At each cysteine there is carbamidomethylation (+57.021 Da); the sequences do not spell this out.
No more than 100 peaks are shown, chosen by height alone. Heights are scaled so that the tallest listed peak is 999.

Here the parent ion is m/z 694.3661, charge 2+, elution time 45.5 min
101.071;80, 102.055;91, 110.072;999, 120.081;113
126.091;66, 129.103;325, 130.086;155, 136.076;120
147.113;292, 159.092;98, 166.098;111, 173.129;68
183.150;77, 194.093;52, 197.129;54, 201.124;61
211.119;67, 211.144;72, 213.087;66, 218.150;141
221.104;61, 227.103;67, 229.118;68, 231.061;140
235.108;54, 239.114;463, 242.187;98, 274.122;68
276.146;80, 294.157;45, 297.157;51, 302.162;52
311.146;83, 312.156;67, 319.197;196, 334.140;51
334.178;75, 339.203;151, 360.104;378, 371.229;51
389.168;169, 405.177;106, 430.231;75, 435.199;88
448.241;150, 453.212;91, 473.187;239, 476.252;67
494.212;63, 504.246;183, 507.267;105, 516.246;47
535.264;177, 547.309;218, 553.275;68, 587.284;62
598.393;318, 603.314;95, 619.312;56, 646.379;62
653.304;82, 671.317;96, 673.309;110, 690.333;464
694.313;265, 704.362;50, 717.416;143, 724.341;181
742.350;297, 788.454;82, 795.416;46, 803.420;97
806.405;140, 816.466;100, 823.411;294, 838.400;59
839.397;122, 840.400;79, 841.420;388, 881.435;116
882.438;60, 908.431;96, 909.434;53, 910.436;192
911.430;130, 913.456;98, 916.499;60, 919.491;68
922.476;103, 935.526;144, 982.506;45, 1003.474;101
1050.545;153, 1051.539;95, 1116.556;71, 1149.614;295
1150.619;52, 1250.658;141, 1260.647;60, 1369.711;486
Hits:
1. HTVDFAAVVETAK	very high, 99%
Modified residues: none | Formula: C62H98N16O20 | Cleavages seen: 12 of 12 | Observed mass: 1386.718 Da | Order taken from the database: none
Interpreted peaks: 110.07 is immonium H; 239.11 is b_2; 841.42 is b_8; 129.10 is y_1-H2O; 742.35 is b_7; 1149.61 is y_11; 823.41 is b_8-H2O; 147.11 is y_1; 547.31 is y_5; 319.20 is y_3; 724.34 is b_7-H2O; 535.26 is b_10^2; 130.09 is y_1-NH3; 1050.55 is y_10; 448.24 is y_4; 935.53 is y_9; 717.42 is y_7; 1250.66 is y_12; 218.15 is y_2; 120.08 is immonium F; 405.18 is int DFAA; 922.48 is b_9-H2O; 671.32 is b_6; 102.06 is immonium E; 453.21 is b_4; 435.20 is b_4-H2O; 788.45 is y_8; 653.30 is b_6-H2O; 430.23 is y_4-H2O; 229.12 is int VE; 211.12 is a_2; 646.38 is y_6; 201.12 is y_2-NH3; 221.10 is b_2-H2O; 1150.62 is y_11 M+1; 334.14 is int DFA

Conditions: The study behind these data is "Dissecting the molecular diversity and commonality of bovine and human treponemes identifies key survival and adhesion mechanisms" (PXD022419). Sample details: organism: Treponema phagedenis; material: cell pellet. Digestion of the proteins employed trypsin. Instrument used: Q Exactive.